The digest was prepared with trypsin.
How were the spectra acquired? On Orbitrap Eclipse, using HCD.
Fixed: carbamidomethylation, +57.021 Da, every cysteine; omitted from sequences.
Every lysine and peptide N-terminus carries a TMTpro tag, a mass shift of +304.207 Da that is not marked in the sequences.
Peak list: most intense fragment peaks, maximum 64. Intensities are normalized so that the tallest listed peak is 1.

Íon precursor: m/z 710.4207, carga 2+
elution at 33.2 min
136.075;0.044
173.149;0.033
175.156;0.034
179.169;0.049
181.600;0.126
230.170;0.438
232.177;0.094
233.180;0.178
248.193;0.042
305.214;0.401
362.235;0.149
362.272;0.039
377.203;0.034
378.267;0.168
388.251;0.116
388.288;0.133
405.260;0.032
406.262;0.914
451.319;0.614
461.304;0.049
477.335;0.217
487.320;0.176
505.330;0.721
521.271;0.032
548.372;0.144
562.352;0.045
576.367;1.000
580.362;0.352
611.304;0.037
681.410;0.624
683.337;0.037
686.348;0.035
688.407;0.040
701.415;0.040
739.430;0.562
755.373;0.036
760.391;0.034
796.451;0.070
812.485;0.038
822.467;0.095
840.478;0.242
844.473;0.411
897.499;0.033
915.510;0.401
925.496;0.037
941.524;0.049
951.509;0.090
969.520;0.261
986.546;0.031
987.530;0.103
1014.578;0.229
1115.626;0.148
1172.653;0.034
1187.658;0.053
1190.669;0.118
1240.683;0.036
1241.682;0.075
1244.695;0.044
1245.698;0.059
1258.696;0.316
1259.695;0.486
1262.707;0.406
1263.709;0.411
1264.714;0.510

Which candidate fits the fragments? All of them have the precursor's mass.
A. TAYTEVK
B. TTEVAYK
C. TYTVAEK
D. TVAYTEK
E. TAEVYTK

Best fit: D
Totals of matched b and y ions: 4 for A, 4 for B, 6 for C, 12 for D and 4 for E.

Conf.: near certain
Marked peaks: 136.08 immonium Y, 305.21 tag ion, 378.27 a1, 406.26 b1, 451.32 y1, 477.34 a2, 487.32 b2-18, 505.33 b2, 548.37 a3, 562.35 y2-18, 576.37 b3, 580.36 y2, 681.41 y3, 701.42 precursor-18^2, 739.43 b4, 812.49 a5, 822.47 b5-18, 840.48 b5, 844.47 y4, 897.50 y5-18, 915.51 y5, 941.52 a6, 951.51 b6-18, 969.52 b6, 1014.58 y6